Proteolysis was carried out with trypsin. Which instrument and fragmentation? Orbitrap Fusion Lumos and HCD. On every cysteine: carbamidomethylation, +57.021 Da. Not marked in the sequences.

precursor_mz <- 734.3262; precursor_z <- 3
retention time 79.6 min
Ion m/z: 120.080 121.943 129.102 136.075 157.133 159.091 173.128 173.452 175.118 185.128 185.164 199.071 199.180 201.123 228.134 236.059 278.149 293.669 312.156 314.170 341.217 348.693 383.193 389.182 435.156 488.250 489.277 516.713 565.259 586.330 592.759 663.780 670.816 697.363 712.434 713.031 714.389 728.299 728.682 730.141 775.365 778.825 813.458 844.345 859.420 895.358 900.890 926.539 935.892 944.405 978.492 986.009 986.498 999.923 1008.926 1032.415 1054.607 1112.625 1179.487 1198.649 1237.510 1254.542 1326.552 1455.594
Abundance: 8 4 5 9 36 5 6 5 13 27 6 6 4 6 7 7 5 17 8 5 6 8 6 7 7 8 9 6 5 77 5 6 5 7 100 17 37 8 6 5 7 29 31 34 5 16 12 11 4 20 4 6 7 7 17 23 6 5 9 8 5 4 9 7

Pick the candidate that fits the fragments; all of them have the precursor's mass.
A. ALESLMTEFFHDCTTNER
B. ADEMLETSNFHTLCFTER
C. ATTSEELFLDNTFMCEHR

A.

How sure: 99%
Ions assigned:
imm(F): 120.080
a2: 157.133
y1: 175.118
b2: 185.128
b3: 314.170
b4-H2O: 383.193
y8++: 516.713
y10++: 663.780
y11++: 728.299
y12++: 778.825
y13++: 844.345
y7: 895.358
y14++: 900.890
y15-NH3++: 935.892
y15++: 944.405
y16-H2O++: 999.923
y16++: 1008.926
y8: 1032.415
y9: 1179.487
y10: 1326.552
y11: 1455.594